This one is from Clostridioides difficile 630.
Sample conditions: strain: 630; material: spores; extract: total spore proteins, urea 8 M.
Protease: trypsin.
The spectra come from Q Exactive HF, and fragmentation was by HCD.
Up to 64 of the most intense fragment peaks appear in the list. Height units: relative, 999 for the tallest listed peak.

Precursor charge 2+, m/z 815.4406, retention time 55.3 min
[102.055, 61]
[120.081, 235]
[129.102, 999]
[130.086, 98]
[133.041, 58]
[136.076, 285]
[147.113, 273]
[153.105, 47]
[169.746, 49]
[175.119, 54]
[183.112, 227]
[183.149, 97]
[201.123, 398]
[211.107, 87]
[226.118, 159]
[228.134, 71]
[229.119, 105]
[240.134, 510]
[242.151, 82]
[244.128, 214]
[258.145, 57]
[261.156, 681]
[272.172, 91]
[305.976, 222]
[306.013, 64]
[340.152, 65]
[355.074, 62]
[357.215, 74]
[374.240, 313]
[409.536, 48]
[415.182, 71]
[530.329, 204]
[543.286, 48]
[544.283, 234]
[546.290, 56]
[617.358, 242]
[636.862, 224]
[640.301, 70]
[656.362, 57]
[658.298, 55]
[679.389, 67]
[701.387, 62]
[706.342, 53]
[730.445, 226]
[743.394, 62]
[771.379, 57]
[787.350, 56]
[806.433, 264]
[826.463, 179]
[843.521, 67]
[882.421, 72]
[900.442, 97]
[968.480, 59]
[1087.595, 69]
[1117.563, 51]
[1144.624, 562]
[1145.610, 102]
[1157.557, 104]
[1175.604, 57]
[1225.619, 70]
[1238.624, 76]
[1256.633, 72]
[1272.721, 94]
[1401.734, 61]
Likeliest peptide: EVEKGDEILSGVINK (confidence 99%)
Modified residues: none
Monoisotopic mass: 1628.8621 Da
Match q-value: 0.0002
Protein match: K/Mg/Cd/Cu/Zn/Na/Ca/Na/H-transporting P-type ATPase (CD630_03130, Q18D50)
Assigned peaks: {"147.113": "y1", "261.156": "y2", "374.240": "y3", "530.329": "y5", "617.358": "y6", "730.445": "y7", "843.521": "y8", "1087.595": "y10", "1144.624": "y11", "1272.721": "y12", "636.862": "y12²⁺", "1401.734": "y13", "701.387": "y13²⁺", "229.119": "b2", "543.286": "b5", "658.298": "b6", "787.350": "b7", "900.442": "b8", "1157.557": "b11", "1256.633": "b12", "129.102": "y1-H2O", "130.086": "y1-NH3", "244.128": "y2-NH3", "357.215": "y3-NH3", "211.107": "b2-H2O", "340.152": "b3-H2O", "640.301": "b6-H2O", "882.421": "b8-H2O", "1238.624": "b12-H2O", "102.055": "a1", "201.123": "a2", "806.433": "parent-H2O²⁺", "228.134": "IN internal", "240.134": "EK-H2O internal", "258.145": "EK internal", "415.182": "GDEI internal"}